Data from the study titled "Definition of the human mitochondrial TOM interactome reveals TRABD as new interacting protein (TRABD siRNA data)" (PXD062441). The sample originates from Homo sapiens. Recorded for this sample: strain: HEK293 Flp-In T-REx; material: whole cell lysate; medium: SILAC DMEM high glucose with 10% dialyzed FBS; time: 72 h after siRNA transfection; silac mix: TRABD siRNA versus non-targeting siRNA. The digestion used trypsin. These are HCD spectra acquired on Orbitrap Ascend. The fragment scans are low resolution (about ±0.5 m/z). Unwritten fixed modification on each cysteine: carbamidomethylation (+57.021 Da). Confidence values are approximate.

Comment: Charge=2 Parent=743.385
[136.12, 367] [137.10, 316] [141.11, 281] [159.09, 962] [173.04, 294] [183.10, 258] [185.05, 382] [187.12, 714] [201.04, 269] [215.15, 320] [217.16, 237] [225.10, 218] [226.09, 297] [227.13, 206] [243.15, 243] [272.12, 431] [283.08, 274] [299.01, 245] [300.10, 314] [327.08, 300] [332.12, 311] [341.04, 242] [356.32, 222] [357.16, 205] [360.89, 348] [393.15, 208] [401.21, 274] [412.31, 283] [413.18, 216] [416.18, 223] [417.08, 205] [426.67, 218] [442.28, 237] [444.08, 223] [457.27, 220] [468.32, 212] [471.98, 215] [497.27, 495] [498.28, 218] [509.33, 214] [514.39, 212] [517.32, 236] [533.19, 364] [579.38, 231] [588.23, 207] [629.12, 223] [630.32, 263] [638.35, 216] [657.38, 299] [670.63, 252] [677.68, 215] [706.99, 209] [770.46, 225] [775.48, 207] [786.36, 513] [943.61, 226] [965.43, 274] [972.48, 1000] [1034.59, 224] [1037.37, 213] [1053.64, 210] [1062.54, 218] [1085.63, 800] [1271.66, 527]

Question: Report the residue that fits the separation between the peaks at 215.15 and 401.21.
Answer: Spacing 186.06 -> tryptophan (W), residue mass 186.08.

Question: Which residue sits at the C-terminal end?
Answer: The residue is lysine (K).

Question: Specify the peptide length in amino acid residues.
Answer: 12 residues long.

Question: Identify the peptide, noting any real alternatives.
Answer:
#1 TLWIWECGITAK(+8): near certain

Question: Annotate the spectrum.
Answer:
Imm-W: 159.09
a2: 187.12
b2: 215.15
y2: 226.09
y3: 327.08
b3: 401.21
y5: 497.27
y5 M+1: 498.28
b4: 514.39
y6: 657.38
y7: 786.36
y8: 972.48
y9: 1085.63
y10: 1271.66

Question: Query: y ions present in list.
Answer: y2, y3, y5, y6, y7, y8, y9 and y10.

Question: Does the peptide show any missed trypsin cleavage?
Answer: No site was missed.